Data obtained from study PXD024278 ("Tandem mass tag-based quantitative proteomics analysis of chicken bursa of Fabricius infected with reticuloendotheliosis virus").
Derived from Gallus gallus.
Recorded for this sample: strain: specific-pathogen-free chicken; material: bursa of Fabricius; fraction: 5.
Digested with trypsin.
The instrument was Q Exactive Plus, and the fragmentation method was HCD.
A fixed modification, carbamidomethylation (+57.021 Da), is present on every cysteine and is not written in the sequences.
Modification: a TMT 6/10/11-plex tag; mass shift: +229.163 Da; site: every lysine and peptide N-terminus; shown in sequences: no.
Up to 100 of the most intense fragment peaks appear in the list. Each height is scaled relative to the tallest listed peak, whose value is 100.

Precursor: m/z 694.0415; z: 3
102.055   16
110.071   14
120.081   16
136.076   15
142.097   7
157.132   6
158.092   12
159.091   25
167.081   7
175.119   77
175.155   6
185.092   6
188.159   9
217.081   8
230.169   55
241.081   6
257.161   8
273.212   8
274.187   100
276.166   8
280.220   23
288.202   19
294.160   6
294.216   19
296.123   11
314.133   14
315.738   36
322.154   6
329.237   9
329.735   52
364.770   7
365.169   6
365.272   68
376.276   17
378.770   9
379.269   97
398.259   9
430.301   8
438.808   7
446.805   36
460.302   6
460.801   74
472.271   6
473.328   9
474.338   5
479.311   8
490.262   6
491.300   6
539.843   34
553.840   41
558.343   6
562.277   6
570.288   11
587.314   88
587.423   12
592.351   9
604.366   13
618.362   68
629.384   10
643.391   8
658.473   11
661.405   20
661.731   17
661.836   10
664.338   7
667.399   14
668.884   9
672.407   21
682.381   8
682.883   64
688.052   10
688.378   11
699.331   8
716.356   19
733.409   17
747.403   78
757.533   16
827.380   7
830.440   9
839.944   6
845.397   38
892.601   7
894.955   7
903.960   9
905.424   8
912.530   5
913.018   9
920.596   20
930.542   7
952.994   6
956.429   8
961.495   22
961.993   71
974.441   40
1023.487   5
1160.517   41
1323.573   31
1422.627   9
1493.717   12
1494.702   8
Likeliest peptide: KAVYWEEEPSEVR - 99%
Formula: C89[13C]8H148N20[15N]2O28
Calculated mass: 2079.1043 Da
Mass error: -0.8 ppm
Share of listed intensity explained: 61%
Bond coverage: 11 of 12
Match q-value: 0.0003
Stretches of unproven order: S10-E11
Annotated peaks:
Imm-E	102.055
Imm-Y	136.076
y1-NH3	158.092
Imm-W	159.091
PS-H2O internal	167.081
y1	175.119
PS internal	185.092
SE internal	217.081
tag ion	230.169
y2-NH3	257.161
y2	274.187
y5^2	294.160
b1^2	294.216
EPS-H2O internal	296.123
EPS internal	314.133
b2^2	329.735
b3^2	379.269
b4^2	460.801
y4	490.262
b5^2	553.840
y5-NH3	570.288
y5	587.314
b1	587.423
b6^2	618.362
b7^2	682.883
y6-NH3	699.331
y6	716.356
b8^2	747.403
b3	757.533
y7-H2O	827.380
b10-H2O^2	830.440
y7	845.397
a4	892.601
b11-H2O^2	894.955
b11^2	903.960
b4	920.596
y8-H2O	956.429
y8	974.441
y9	1160.517
y10	1323.573